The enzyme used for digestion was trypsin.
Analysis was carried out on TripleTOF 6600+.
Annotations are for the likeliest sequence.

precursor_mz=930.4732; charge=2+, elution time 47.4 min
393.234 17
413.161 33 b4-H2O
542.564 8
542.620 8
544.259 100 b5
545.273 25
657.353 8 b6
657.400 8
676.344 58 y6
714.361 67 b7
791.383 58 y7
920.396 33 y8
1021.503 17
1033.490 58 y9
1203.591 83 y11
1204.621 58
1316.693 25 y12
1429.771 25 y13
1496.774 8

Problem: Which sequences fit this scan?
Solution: [Acetyl]-SATELIGLLEDPDAFAR, probability 99%

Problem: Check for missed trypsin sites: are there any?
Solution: Count: 0.

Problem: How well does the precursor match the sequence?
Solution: The m/z should be 930.4729 in theory, so the error is +0.3 ppm.